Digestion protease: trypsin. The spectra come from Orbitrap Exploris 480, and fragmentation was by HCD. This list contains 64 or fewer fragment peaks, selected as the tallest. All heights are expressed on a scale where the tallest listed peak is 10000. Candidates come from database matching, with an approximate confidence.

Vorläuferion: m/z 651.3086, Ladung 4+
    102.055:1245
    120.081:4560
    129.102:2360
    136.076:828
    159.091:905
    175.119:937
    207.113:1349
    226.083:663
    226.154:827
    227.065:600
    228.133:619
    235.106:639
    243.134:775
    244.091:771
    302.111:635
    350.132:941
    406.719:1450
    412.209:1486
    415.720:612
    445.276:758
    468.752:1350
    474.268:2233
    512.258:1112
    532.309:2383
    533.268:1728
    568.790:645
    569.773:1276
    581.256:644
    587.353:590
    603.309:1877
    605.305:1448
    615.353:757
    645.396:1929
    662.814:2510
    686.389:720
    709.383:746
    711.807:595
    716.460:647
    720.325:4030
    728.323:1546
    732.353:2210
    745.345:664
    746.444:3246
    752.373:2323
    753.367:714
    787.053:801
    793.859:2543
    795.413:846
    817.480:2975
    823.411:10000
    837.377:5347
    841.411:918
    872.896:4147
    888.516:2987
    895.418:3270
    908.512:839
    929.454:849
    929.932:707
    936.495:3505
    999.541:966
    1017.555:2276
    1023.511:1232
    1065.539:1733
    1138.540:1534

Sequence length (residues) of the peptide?
Residues: 21.

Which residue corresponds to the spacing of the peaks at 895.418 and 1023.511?
Gap of 128.093 observed, consistent with residue mass 128.095 for lysine (K).

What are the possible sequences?
- QDPKEFLASFDWDKYEEGIER [99%]

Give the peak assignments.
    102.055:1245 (E immonium)
    120.081:4560 (F immonium)
    129.102:2360 (?)
    136.076:828 (Y immonium)
    159.091:905 (W immonium)
    175.119:937 (y1)
    207.113:1349 (int SF-28)
    226.083:663 (b2-18)
    226.154:827 (int PK)
    227.065:600 (b2-17)
    228.133:619 (?)
    235.106:639 (int SF)
    243.134:775 (int IE)
    244.091:771 (b2)
    302.111:635 (?)
    350.132:941 (?)
    406.719:1450 (?)
    412.209:1486 (?)
    415.720:612 (?)
    445.276:758 (?)
    468.752:1350 (?)
    474.268:2233 (y4)
    512.258:1112 (y8^2+)
    532.309:2383 (?)
    533.268:1728 (?)
    568.790:645 (?)
    569.773:1276 (y9^2+)
    581.256:644 (b5-17)
    587.353:590 (?)
    603.309:1877 (y5)
    605.305:1448 (?)
    615.353:757 (int PKEFL)
    645.396:1929 (?)
    662.814:2510 (y10^2+)
    686.389:720 (int PKEFLA)
    709.383:746 (?)
    711.807:595 (y11-17^2+)
    716.460:647 (?)
    720.325:4030 (y11^2+)
    728.323:1546 (b6-17)
    732.353:2210 (y6)
    745.345:664 (b6)
    746.444:3246 (?)
    752.373:2323 (?)
    753.367:714 (?)
    787.053:801 (y19^3+)
    793.859:2543 (y12^2+)
    795.413:846 (?)
    817.480:2975 (?)
    823.411:10000 (?)
    837.377:5347 (y13^2+)
    841.411:918 (b7-17)
    872.896:4147 (y14^2+)
    888.516:2987 (?)
    895.418:3270 (y7)
    908.512:839 (?)
    929.454:849 (?)
    929.932:707 (?)
    936.495:3505 (?)
    999.541:966 (?)
    1017.555:2276 (?)
    1023.511:1232 (y8)
    1065.539:1733 (?)
    1138.540:1534 (y9)
Likely also present: RLYGDFAIEAATISNLAK [z=3] - 445.276 y4, 532.309 y5, 605.305 b5, 645.396 y6, 746.444 y7, 752.373 b6, 817.480 y8, 823.411 b7, 888.516 y9, 936.495 b8, 1017.555 y10, 1065.539 b9